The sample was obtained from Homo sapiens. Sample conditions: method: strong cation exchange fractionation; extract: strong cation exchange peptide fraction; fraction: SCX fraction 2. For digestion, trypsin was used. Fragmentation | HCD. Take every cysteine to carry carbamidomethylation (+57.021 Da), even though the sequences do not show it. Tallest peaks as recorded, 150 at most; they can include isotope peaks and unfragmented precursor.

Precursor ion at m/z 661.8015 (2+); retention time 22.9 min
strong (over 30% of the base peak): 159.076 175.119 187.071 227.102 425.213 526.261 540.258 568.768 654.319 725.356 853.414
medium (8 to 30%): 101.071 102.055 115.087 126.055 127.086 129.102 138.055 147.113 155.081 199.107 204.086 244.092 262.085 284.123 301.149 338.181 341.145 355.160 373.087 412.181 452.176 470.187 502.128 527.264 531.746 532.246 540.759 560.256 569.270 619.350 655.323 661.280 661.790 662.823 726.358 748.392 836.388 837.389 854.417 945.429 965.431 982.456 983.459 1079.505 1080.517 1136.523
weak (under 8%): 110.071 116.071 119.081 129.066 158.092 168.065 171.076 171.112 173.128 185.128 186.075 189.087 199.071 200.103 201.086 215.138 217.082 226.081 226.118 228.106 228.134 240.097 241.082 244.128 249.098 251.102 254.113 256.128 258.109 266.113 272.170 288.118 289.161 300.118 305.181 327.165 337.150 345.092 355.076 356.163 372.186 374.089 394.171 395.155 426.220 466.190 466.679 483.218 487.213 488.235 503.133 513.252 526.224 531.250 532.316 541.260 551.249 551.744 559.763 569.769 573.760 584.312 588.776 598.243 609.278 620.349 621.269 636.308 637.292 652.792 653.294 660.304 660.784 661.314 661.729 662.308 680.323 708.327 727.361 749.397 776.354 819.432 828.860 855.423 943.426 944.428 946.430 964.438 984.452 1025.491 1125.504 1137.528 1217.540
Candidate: DAGPEQAQTSYR
Confidence: very high, 99%
Bonds covered: 10 of 11
Source protein: Voltage-dependent calcium channel beta subunit-associated regulatory protein (CBARP, Q8N350)
Position in protein: 424-435
Organism: Homo sapiens
Order taken from the database: D1-A2
Fragment annotation: y6 725.356; y7 853.414; y5 654.319; y4 526.261; y9++ 540.258; internal-PE 227.102; b2 187.071; y3 425.213; y1 175.119; y10++ 568.768; a2 159.076; internal-GP 155.081; y9++ iso1 540.759; internal-GP-CO 127.086; y6 iso1 726.358; y8 982.456; internal-GPE 284.123; y7 iso1 854.417; internal-PEQ 355.160; y2 338.181; y10++ iso1 569.270; y9 1079.505; y5 iso1 655.323; y9-NH3++ 531.746; y9 iso1 1080.517; immonium E 102.055; b3 244.092; internal-PE-CO 199.107; y7-NH3 836.388; y4 iso1 527.264; internal-GPEQ 412.181; y10 1136.523; internal-AQT 301.149; b4 341.145; y8 iso1 983.459; y10-NH3++ 560.256; b5-H2O 452.176; y8-NH3 965.431; y9-NH3++ iso1 532.246; immonium Q 101.071; b5 470.187; y7-NH3 iso1 837.389; internal-EQ-H2O 240.097; y5-NH3 637.292; internal-TS 189.087; y9-H2O++ 531.250; y7 iso2 855.423; y9++ iso2 541.260; internal-SY 251.102; internal-AGP 226.118; b6 598.243; precursor-H2O++ 652.792; y6-NH3 708.327; internal-GPE-H2O 266.113; y8-NH3++ 483.218; y10-H2O++ 559.763; y10 iso1 1137.528; y1-NH3 158.092; y8-H2O 964.438; internal-PE iso1 228.106; internal-PEQ-H2O 337.150; y3 iso1 426.220; y10++ iso2 569.769; b3-H2O 226.081; internal-TS-H2O 171.076; internal-QA 200.103; precursor-H2O++ iso1 653.294; internal-AG 129.066; internal-PEQ iso1 356.163; y6 iso2 727.361; internal-EQ 258.109; y5-H2O 636.308